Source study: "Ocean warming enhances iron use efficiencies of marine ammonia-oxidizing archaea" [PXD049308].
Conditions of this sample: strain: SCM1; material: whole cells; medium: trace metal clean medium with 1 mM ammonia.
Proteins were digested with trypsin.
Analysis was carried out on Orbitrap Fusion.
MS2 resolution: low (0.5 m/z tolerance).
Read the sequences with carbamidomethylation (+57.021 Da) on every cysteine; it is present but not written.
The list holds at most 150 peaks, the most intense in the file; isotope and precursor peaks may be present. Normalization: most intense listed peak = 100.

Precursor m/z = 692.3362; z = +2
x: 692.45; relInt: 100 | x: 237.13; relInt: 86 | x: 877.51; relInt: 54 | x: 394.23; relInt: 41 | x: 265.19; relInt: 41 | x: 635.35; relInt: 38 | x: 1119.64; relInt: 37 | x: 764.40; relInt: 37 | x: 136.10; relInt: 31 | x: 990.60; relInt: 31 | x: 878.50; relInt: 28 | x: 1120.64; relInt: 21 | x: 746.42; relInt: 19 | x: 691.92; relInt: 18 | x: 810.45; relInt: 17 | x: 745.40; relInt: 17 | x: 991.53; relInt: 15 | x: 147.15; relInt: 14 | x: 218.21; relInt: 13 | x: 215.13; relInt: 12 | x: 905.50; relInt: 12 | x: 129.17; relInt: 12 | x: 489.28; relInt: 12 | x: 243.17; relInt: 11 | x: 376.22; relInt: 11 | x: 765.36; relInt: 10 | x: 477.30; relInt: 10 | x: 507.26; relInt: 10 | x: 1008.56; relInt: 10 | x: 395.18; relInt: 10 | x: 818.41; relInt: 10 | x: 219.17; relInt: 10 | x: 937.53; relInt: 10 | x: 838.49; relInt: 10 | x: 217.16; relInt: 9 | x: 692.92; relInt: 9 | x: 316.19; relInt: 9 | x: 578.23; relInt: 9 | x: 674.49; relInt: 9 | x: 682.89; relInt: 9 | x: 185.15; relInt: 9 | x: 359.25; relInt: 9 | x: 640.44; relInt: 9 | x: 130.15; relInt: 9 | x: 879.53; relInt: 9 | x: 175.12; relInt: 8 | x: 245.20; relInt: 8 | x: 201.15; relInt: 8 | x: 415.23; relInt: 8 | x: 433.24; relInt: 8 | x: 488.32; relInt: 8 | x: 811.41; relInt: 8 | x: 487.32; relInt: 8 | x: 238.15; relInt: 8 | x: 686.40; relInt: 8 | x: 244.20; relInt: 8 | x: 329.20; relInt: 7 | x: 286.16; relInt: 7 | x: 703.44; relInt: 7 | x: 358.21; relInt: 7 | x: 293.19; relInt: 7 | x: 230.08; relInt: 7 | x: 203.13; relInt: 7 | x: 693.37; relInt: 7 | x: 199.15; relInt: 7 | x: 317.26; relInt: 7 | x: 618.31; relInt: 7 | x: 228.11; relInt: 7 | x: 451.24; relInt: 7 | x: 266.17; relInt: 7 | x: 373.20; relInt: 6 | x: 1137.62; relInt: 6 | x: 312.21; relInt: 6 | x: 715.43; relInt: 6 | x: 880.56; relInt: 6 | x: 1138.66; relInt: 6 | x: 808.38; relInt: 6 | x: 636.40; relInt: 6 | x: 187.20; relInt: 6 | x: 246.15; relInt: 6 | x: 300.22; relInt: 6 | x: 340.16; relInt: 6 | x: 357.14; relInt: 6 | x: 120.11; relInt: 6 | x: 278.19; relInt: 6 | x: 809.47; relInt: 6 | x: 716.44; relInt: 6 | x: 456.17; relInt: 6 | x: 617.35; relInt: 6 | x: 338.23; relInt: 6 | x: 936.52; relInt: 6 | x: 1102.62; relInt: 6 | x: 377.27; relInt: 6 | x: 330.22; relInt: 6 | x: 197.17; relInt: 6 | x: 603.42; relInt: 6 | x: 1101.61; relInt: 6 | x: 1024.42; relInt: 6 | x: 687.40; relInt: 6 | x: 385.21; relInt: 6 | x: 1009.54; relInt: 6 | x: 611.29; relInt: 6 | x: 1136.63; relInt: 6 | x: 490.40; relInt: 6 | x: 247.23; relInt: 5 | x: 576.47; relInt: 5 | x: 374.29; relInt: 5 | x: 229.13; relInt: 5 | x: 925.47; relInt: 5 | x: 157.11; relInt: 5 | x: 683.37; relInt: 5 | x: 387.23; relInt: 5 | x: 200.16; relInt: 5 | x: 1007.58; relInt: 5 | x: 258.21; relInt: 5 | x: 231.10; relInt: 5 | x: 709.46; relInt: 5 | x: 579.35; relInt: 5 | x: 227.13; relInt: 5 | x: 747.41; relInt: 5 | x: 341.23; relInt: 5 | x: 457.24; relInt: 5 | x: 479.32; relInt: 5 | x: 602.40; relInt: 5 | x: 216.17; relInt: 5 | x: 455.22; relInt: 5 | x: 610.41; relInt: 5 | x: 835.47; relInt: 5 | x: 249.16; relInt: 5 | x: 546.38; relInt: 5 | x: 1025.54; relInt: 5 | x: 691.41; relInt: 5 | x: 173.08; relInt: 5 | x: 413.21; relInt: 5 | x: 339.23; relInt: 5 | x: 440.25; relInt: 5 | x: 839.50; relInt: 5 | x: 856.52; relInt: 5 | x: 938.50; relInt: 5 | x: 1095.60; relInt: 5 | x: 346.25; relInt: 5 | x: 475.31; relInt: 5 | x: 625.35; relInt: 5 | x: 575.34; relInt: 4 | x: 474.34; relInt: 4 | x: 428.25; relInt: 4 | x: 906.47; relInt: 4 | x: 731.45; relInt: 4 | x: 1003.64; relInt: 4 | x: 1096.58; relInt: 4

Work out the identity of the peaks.
147.15 is y1, 477.30 is y4, 578.23 is y5, 635.35 is y6, 764.40 is y7, 877.51 is y8, 990.60 is y9, 1119.64 is y10, 265.19 is b2, 394.23 is b3, 507.26 is b4, 1008.56 is b9, 129.17 is y1-H2O, 245.20 is y2-NH3, 358.21 is y3-H2O, 359.25 is y3-NH3, 617.35 is y6-H2O, 618.31 is y6-NH3, 746.42 is y7-H2O, 1101.61 is y10-H2O, 1102.62 is y10-NH3, 489.28 is b4-H2O, 602.40 is b5-H2O, 731.45 is b6-H2O, 237.13 is a2, 479.32 is a4, 376.22 is y3 or b3-H2O, 136.10 is imm Y, 395.18 is b3 iso1, 636.40 is y6 iso1, 765.36 is y7 iso1, 878.50 is y8 iso1, 991.53 is y9 iso1, 1009.54 is b9 iso1, 1120.64 is y10 iso1

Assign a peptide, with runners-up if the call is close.
TYEILEGTTNDK
Confidence in the match: confident
Competing matches: none

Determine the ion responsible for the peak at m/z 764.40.
Ion: y7. m/z: 764.40. Corresponds to the last 7 residues (EGTTNDK), charge 1+.

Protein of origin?
Ion transport protein (Nmar_1005, A9A3G9), residues 9 to 20.